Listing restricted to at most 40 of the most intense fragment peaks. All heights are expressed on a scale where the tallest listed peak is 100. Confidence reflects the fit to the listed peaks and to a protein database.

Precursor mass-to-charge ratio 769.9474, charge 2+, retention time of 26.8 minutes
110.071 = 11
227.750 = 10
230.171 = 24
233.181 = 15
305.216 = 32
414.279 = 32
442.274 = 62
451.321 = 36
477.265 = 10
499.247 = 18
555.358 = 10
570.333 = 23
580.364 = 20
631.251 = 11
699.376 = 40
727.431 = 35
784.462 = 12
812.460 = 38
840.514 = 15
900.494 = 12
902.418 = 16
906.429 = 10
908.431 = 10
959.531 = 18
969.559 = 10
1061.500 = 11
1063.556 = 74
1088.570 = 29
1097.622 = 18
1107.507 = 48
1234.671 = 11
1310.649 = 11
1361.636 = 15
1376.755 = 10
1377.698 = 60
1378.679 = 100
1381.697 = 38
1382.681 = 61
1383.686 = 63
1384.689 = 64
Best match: (tmtpro)-HQEIFEK(tmtpro), near certain, 99%
Modified residues: a TMTpro tag on the N-terminus and a TMTpro tag on K7; Molecular formula: C58[13C]14H113N13[15N]4O19; Monoisotopic mass: 1537.8750 Da; Precursor mass error: +3.4 ppm; Intensity explained: 38%; Cleavages seen: 6 of 6; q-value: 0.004; From protein: Dedicator of cytokinesis protein 1 (DOCK1, Q14185); Taxon: Homo sapiens; Observed mass: 1537.880 Da; Order taken from the database: none
Fragment ions:
b1: 442.274
b3: 699.376
b4: 812.460
y1: 451.321
y3: 727.431
tag ion: 305.216
a1: 414.279
b6: 1088.570
b2: 570.333
y2: 580.364
y6: 1097.622
b5: 959.531
y4: 840.514
a4: 784.462
H immonium: 110.071
y5: 969.559

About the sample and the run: The sample analysed here came from Homo sapiens. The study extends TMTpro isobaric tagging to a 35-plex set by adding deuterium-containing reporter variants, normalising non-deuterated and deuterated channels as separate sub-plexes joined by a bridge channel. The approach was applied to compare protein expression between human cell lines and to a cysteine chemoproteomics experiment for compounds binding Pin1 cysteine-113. Sample conditions: material: cells. Enzyme: trypsin. Fragmentation used: HCD.